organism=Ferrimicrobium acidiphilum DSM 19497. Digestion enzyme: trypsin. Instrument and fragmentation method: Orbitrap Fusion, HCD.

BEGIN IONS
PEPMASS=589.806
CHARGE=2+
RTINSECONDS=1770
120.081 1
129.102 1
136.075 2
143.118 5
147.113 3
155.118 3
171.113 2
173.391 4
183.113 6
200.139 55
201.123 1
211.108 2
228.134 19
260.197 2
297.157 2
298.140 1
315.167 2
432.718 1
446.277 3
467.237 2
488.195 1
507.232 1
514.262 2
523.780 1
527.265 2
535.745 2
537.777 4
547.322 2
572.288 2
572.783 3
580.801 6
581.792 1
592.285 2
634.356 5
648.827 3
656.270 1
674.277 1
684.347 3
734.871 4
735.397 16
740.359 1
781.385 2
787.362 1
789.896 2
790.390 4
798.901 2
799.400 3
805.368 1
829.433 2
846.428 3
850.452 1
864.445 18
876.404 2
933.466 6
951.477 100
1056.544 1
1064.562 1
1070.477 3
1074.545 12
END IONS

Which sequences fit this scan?
NLSETSTWLK
P(correct): 0.99

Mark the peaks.
951.477 -> y8; 200.139 -> a2; 228.134 -> b2; 864.445 -> y7; 735.397 -> y6; 933.466 -> y8-H2O; 580.801 -> precursor-H2O 2+; 183.113 -> internal LS-H2O; 634.356 -> y5; 446.277 -> y3; 846.428 -> y7-H2O; 147.113 -> y1; 315.167 -> b3; 467.237 -> y8-H2O 2+; 297.157 -> b3-H2O; 211.108 -> b2-NH3; 547.322 -> y4; 260.197 -> y2; 1064.562 -> y9; 129.102 -> y1-H2O; 201.123 -> internal LS; 298.140 -> b3-NH3; 523.780 -> y9-H2O 2+

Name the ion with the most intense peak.
mz=951.477; ion=y8; description=the last 8 residues (SETSTWLK), charge 1+

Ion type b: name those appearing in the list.
b2 and b3.

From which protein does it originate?
Depupylase (dop, A0A0D8FXJ8), residues 246 to 255.